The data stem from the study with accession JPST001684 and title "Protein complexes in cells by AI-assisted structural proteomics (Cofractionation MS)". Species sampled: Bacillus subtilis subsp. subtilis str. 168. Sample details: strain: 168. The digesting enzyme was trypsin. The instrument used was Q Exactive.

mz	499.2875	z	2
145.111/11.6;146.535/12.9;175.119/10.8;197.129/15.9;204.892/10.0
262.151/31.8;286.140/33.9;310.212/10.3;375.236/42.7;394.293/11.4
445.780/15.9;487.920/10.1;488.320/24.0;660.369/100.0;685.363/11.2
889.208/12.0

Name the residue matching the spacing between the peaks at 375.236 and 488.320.
The gap amounts to 113.084; the matching residue is leucine or isoleucine (L/I) at residue mass 113.084.

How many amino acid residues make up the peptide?
Residue count: 9.

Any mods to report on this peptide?
Yes. To report: cyclisation to pyroglutamate on the N-terminus.

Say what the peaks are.
y1	175.119
y2	262.151
y3	375.236
y4	488.320
y6	660.369
a2	197.129
a3	310.212
internal IGD	286.140

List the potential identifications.
(pyro)-QLIGDILSR
ID confidence: 0.99

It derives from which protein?
Nucleoside diphosphate kinase (ndk, P31103), residues 17 to 25.